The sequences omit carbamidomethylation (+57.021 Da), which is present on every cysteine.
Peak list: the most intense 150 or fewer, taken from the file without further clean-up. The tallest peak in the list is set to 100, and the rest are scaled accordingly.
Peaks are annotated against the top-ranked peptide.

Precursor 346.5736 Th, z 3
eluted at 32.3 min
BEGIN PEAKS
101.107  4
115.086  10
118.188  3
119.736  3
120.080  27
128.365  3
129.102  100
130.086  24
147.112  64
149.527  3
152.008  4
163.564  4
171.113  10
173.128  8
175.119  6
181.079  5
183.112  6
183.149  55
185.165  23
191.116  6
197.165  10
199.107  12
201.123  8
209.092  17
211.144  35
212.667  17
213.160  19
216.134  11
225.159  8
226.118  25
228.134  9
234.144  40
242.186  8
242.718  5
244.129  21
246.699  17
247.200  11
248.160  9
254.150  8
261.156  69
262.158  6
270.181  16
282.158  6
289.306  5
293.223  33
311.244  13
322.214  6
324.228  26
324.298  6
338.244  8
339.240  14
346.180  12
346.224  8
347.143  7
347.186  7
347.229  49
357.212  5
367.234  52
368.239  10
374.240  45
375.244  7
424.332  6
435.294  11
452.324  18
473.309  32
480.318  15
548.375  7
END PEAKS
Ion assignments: 147.112 y1 +K, 261.156 y2 +N, 374.240 y3 +L, 473.309 y4 +V, 242.186 b2 +LK, 339.240 b3 +P, 452.324 b4 +I, 129.102 y1-H2O, 130.086 y1-NH3, 244.129 y2-NH3, 357.212 y3-NH3, 225.159 b2-NH3, 322.214 b3-NH3, 435.294 b4-NH3, 324.228 b6-NH3^2, 311.244 a3, 424.332 a4, 101.107 imm. K, 262.158 y2 M+1, 375.244 y3 M+1
Proposed sequence: LKPILVLNK
Estimated probability: 0.99
Mods: none | Elemental formula: C50H92N12O11 | Calculated monoisotopic mass: 1036.7009 Da | Bond coverage: 7 of 8 | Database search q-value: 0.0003 | Protein's organism: Saccharomyces cerevisiae

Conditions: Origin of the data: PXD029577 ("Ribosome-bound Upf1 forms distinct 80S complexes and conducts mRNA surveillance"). The biological source of the sample is Saccharomyces cerevisiae. Conditions of this sample: method: Orbitrap Fusion Lumos, C-terminal FLAG tag dataset. Proteins were subjected to digestion with trypsin.